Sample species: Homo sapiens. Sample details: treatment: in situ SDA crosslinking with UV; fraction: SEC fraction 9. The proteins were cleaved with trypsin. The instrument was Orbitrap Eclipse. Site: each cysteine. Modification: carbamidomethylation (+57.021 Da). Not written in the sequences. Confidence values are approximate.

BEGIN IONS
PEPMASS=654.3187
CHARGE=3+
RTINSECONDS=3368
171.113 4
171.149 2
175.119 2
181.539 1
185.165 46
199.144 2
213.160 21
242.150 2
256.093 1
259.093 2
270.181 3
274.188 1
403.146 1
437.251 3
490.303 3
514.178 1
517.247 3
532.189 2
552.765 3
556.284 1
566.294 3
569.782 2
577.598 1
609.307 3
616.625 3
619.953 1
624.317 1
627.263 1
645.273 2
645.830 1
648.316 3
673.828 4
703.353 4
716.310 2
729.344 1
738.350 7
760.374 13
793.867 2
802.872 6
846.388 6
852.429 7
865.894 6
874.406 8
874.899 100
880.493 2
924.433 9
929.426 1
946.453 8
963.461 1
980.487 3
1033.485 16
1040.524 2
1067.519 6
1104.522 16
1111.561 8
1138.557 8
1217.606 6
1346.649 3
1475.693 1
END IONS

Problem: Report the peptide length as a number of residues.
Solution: The peptide is 17 residues long.

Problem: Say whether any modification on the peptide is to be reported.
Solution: Yes. Modification entry: deamidation on Q5.

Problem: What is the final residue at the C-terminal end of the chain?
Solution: Arginine, i.e. R.

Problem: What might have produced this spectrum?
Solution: LVGSQ(+0.98)EELASWGHEYVR (99%)

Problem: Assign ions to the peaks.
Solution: 175.119: y1; 185.165: a2; 213.160: b2; 259.093: int(Q(+0.98)E); 270.181: b3; 274.188: y2; 403.146: int(GSQ(+0.98)E); 437.251: y3; 517.247: y8²⁺; 552.765: y9²⁺; 566.294: y4; 609.307: y10²⁺; 616.625: y16³⁺; 648.316: precursor-H2O³⁺; 673.828: y11²⁺; 703.353: y5; 729.344: y12-H2O²⁺; 738.350: y12²⁺; 760.374: y6; 793.867: y13-H2O²⁺; 802.872: y13²⁺; 846.388: y14²⁺; 865.894: y15-H2O²⁺; 874.899: y15²⁺; 924.433: y16²⁺; 929.426: y7-NH3; 946.453: y7; 1033.485: y8; 1104.522: y9; 1217.606: y10; 1346.649: y11; 1475.693: y12